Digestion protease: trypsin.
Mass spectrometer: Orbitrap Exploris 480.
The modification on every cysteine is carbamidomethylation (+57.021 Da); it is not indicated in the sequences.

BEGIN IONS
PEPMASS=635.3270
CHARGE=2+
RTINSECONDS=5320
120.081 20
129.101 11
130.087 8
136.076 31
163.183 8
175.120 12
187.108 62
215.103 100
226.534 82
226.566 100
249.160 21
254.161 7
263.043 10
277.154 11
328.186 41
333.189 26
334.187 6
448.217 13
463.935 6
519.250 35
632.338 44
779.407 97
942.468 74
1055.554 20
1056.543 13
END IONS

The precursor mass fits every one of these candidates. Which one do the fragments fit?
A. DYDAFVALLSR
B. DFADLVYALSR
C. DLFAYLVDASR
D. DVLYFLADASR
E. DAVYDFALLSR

Chosen: D (DVLYFLADASR). The counts of b and y ions that match are 1 for A, 1 for B, 3 for C, 10 for D and 1 for E.

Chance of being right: 99%
Peaks accounted for: 120.081 imm F; 136.076 imm Y; 175.120 y1; 187.108 a2; 215.103 b2; 249.160 int. LY-CO; 277.154 int. LY; 328.186 b3; 333.189 y3; 448.217 y4; 519.250 y5; 632.338 y6; 779.407 y7; 942.468 y8; 1055.554 y9